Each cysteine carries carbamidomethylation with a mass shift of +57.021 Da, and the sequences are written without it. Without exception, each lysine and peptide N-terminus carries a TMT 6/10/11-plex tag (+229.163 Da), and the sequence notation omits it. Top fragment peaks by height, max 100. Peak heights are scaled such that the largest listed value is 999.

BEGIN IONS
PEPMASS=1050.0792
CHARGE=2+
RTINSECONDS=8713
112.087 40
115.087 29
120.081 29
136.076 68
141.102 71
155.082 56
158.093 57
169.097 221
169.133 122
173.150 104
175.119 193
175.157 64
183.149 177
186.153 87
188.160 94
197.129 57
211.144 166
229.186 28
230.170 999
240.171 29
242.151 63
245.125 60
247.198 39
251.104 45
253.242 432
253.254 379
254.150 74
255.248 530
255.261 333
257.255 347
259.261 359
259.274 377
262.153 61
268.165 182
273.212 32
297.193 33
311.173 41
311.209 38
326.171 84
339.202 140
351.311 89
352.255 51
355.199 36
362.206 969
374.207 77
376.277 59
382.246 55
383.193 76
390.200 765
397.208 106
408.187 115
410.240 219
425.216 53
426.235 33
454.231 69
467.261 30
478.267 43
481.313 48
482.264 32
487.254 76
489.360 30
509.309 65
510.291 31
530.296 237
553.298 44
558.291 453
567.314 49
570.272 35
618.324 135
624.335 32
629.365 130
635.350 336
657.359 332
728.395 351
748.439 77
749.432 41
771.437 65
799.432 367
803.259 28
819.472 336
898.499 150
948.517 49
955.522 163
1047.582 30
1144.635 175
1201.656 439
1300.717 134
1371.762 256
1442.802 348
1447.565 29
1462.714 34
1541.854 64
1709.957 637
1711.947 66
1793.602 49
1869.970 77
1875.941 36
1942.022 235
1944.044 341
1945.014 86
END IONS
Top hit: CPAVAAVGPVEALPIYSR, 0.99
Calculated monoisotopic mass: 2098.1448 Da; Mass error: -0.4 ppm; Matched intensity: 68%; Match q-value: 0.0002; Species: Mytilus galloprovincialis; Precursor neutral mass: 2098.144 Da; Order not fixed by the main ion series: P14-I15
Peak identities:
175.119	y1
262.153	y2
425.216	y3
635.350	y5
748.439	y6
819.472	y7
948.517	y8
1047.582	y9
1144.635	y10
1201.656	y11
1300.717	y12
1371.762	y13
1442.802	y14
1541.854	y15
771.437	y15 2+
1709.957	y17
390.200	b1
487.254	b2
558.291	b3
657.359	b4
728.395	b5
799.432	b6
898.499	b7
955.522	b8
158.093	y1-NH3
245.125	y2-NH3
408.187	y3-NH3
618.324	y5-NH3
362.206	a1
530.296	a3
629.365	a4
141.102	internal PA-CO
155.082	internal GP
169.097	internal PA
169.133	internal PV-CO
183.149	internal LP-CO
197.129	internal PV
211.144	internal LP
242.151	internal AVA
251.104	internal YS
254.150	internal VGP
268.165	internal PAV
326.171	internal PVE
339.202	internal PAVA
374.207	internal PIY
383.193	internal GPVE
397.208	internal PVEA
410.240	internal PAVAA
509.309	internal PAVAAV
510.291	internal PVEAL
112.087	R-NH3 immonium
136.076	Y immonium
230.170	intact tag

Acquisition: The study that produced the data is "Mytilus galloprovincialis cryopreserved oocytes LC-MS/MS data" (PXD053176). Sample origin: Mytilus galloprovincialis. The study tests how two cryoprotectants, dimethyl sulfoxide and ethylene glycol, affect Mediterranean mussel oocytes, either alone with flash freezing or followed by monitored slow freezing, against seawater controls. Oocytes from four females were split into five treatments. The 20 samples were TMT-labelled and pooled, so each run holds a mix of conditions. Recorded for this sample: material: oocytes; multiplexed conditions: seawater control, DMSO 1.5 M, ethylene glycol 1.5 M, each cryoprotectant with flash freezing or monitored slow freezing; fraction: 5. Proteins were proteolysed with trypsin. The data come from LTQ Orbitrap Elite.